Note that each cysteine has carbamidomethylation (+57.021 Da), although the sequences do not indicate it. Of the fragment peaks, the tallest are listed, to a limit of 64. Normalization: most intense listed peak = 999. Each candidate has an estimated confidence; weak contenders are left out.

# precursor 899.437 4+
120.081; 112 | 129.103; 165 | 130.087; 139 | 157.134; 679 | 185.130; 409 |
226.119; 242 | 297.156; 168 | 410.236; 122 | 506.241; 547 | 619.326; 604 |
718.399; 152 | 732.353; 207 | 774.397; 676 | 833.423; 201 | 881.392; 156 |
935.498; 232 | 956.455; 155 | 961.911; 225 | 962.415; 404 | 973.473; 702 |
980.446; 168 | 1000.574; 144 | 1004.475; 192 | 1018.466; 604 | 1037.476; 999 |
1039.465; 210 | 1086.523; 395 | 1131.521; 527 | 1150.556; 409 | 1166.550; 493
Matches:
1. AIVDSGFEHPSEVQHECIPQAILGM[+15.9949]DVICQAK, 0.90
Share of listed intensity explained: 66%
Precursor neutral mass: 3593.719 Da
Peaks accounted for: 506.241 y4 | 619.326 y5 | 718.399 y6 | 833.423 y7 | 980.446 y8 | 1037.476 y9 | 1150.556 y10 | 185.130 b2 | 956.455 b9 | 961.911 b17^2 | 1018.466 b18^2 | 1166.550 b21^2 | 129.103 y1-H2O | 130.087 y1-NH3 | 157.134 a2 | 226.119 internal-PQ | 297.156 internal-PQA | 120.081 F immonium | 962.415 b17^2+i

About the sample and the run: Taxonomy: Arabidopsis thaliana. Digestion enzyme: trypsin. The instrument was Q Exactive.